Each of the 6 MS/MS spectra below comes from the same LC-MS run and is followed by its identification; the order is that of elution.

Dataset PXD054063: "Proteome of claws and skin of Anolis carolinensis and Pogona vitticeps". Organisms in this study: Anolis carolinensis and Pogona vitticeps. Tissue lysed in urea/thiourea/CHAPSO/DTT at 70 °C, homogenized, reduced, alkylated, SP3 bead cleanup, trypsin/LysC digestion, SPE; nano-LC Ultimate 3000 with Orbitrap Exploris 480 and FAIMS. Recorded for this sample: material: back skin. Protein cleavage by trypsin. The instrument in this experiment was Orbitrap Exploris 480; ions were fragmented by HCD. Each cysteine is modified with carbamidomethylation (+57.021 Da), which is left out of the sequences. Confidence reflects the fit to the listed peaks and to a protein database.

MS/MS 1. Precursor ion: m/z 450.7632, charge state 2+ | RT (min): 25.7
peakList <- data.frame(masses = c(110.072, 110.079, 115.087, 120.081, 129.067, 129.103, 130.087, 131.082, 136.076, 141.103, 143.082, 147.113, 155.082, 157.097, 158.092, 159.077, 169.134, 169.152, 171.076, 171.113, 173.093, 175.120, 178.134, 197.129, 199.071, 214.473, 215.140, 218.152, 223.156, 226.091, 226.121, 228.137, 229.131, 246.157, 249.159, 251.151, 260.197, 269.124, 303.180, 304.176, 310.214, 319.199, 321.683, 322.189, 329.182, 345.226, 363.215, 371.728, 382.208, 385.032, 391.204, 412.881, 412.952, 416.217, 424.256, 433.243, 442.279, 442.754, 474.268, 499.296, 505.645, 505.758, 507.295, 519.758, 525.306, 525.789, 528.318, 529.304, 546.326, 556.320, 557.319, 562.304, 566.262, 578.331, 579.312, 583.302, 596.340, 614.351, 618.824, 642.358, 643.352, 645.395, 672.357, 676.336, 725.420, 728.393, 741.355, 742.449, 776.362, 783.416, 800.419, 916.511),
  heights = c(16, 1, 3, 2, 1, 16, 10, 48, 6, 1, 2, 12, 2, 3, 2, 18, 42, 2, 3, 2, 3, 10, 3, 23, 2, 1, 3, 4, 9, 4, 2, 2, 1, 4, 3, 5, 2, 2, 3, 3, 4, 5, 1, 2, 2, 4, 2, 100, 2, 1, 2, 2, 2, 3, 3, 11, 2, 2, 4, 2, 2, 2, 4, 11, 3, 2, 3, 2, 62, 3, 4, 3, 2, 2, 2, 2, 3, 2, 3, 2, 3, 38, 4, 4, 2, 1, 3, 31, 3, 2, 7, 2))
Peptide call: SAPVLNTAK 99%
Monoisotopic mass: 899.5076 Da
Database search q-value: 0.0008
Labelled peaks: y1 at 147.113; y2 at 218.152; y3 at 319.199; y4 at 433.243; y5 at 546.326; y6 at 645.395; y7 at 742.449; y7^2 at 371.728; b2 at 159.077; y1-H2O at 129.103; y1-NH3 at 130.087; y4-NH3 at 416.217; y5-H2O at 528.318; y5-NH3 at 529.304; y7-NH3 at 725.420; y7-NH3^2 at 363.215; a2 at 131.082; a3 at 228.137; int(TA-H2O) at 155.082; int(PV-CO) at 169.134; int(TA) at 173.093; int(PV) at 197.129; int(PVL) at 310.214; int(LNT) at 329.182; int(PVLN) at 424.256; int(PVLNT) at 525.306; int(PVLNTA) at 596.340

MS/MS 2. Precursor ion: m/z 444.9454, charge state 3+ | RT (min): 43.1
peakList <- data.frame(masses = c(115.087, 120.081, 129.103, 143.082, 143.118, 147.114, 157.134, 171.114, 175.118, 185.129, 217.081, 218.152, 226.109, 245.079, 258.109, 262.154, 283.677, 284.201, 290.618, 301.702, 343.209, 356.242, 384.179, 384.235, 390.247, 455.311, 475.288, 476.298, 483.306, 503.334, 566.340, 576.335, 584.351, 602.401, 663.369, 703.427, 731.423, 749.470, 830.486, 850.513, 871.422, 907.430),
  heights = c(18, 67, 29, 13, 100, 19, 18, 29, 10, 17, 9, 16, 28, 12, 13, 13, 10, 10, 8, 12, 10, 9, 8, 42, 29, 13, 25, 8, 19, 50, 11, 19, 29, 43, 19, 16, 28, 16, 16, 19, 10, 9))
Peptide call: RAGVVTFVIKSR 99%
Monoisotopic mass: 1331.8038 Da
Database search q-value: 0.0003
Labelled peaks: y1 at 175.118; y2 at 262.154; y3 at 390.247; y4 at 503.334; y5 at 602.401; y5^2 at 301.702; y6 at 749.470; y7 at 850.513; y8^2 at 475.288; b4 at 384.235; b5 at 483.306; b6 at 584.351; b7 at 731.423; b8 at 830.486; b6-H2O at 566.340; b6-H2O^2 at 283.677; a4 at 356.242; a5 at 455.311; a7 at 703.427; imm F at 120.081

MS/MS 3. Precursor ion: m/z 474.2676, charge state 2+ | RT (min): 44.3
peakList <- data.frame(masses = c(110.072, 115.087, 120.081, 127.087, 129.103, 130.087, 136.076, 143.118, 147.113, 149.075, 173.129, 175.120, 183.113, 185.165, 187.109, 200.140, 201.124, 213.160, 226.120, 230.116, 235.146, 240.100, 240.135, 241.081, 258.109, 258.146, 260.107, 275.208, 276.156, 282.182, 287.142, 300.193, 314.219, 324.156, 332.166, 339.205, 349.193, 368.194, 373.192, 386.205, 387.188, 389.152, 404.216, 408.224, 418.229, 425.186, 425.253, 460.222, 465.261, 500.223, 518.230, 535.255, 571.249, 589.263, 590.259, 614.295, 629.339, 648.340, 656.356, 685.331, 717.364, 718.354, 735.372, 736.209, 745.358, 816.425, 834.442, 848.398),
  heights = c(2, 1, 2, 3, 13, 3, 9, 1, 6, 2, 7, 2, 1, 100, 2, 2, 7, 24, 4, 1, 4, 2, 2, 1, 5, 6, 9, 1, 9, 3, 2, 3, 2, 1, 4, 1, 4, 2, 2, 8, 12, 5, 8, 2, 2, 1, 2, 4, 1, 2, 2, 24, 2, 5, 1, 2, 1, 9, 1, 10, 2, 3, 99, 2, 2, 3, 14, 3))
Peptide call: LVSLMQEK 99%
Monoisotopic mass: 946.5158 Da
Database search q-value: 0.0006
Labelled peaks: y1 at 147.113; y2 at 276.156; y3 at 404.216; y4 at 535.255; y5 at 648.340; y6 at 735.372; y6^2 at 368.194; y7 at 834.442; b2 at 213.160; b3 at 300.193; y1-H2O at 129.103; y1-NH3 at 130.087; y2-H2O at 258.146; y3-H2O at 386.205; y3-NH3 at 387.188; y4-NH3 at 518.230; y6-H2O at 717.364; y7-H2O at 816.425; b3-H2O at 282.182; a2 at 185.165; precursor-H2O^2 at 465.261; int(SL-CO) at 173.129; int(SL-H2O) at 183.113; int(VS) at 187.109; int(SL) at 201.124; int(QE-CO) at 230.116; int(QE-H2O) at 240.100; int(QE) at 258.109; int(MQ) at 260.107; int(SLM) at 332.166; int(LMQ) at 373.192; int(MQE) at 389.152; int(SLMQ) at 460.222

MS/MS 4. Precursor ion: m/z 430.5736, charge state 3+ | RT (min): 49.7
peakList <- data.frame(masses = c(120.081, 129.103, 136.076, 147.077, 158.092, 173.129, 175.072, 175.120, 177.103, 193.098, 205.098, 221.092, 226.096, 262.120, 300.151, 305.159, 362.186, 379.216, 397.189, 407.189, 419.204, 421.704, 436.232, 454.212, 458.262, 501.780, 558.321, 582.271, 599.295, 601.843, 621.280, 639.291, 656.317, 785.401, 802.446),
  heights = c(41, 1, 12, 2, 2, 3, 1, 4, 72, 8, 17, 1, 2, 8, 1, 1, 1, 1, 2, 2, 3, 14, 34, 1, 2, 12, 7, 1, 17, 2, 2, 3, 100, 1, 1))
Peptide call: SSISLTWSRPR 90%
Monoisotopic mass: 1288.6888 Da
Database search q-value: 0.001
Labelled peaks: y1 at 175.120; y6 at 802.446; y7^2 at 458.262; y8^2 at 501.780; y9^2 at 558.321; y10^2 at 601.843; b2 at 175.072; y1-NH3 at 158.092; y6-NH3 at 785.401; a2 at 147.077

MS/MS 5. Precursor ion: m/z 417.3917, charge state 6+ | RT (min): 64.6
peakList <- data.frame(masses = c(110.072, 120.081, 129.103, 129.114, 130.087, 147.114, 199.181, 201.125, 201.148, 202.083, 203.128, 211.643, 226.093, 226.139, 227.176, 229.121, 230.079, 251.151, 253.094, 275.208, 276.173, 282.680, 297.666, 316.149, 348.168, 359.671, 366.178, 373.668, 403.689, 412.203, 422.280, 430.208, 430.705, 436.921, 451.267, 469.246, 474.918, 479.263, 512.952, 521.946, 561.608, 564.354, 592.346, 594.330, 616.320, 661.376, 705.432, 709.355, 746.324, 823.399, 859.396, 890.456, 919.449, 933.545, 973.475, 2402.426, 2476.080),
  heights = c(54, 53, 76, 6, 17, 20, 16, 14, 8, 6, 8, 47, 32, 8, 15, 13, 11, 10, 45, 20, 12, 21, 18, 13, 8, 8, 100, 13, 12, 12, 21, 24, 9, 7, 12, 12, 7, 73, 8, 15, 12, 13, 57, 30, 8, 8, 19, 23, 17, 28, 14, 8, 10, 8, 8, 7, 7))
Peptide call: LDHLILLDLHHNELNDGDFKK 99%
Monoisotopic mass: 2498.2918 Da
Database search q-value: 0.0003
Labelled peaks: y1 at 147.114; y2 at 275.208; y3 at 422.280; y3^2 at 211.643; y5 at 594.330; y5^2 at 297.666; y6 at 709.355; y7 at 823.399; y7^2 at 412.203; b2 at 229.121; b3 at 366.178; b4 at 479.263; b5 at 592.346; b6 at 705.432; b8 at 933.545; b13^3 at 521.946; y1-H2O at 129.103; y1-NH3 at 130.087; y3-NH3^2 at 203.128; y7-NH3^2 at 403.689; y8-NH3 at 919.449; b3-H2O at 348.168; a2 at 201.125; a4 at 451.267; a5 at 564.354; int(LI-CO) at 199.181; int(ND-CO) at 202.083; int(LI) at 227.176; int(ND) at 230.079; int(HL) at 251.151; int(DH) at 253.094; int(FK) at 276.173; imm H at 110.072; imm F at 120.081

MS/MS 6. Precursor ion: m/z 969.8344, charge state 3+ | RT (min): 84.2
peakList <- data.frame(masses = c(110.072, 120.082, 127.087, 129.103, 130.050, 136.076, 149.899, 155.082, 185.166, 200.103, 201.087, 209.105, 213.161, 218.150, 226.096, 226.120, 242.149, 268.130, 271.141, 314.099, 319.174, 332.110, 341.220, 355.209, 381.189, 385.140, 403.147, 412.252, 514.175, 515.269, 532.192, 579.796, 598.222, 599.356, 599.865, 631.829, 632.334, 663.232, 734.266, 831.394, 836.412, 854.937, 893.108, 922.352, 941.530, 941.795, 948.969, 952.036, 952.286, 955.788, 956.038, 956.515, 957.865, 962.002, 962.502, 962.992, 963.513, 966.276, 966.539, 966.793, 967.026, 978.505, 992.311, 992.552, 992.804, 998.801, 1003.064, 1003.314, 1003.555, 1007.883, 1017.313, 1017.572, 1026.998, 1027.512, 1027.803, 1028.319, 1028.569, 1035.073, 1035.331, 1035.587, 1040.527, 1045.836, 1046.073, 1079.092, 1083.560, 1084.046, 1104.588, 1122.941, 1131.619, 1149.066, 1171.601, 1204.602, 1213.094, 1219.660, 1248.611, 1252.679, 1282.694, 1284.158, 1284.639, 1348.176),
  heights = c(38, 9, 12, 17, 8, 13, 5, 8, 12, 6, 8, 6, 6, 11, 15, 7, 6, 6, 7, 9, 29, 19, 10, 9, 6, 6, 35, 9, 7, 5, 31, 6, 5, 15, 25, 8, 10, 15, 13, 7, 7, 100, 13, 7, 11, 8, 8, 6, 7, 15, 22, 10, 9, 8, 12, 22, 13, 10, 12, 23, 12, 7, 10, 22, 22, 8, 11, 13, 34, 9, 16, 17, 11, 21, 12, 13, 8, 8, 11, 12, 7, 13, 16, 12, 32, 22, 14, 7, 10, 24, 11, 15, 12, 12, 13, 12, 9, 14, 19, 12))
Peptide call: LVQAAQMLQTDPYSVPARDYLIDGSR 90%
Monoisotopic mass: 2906.4596 Da
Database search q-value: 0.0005
Labelled peaks: y3 at 319.174; y11^2 at 631.829; y15^2 at 854.937; y17^2 at 962.992; y18^2 at 1026.998; y19^2 at 1083.560; y20^2 at 1149.066; y21^2 at 1213.094; y22^2 at 1248.611; y24^2 at 1348.176; b2 at 213.161; b3 at 341.220; b4 at 412.252; y21-NH3^2 at 1204.602; a2 at 185.166; int(QAA) at 271.141; imm Y at 136.076; y11^2+i at 632.334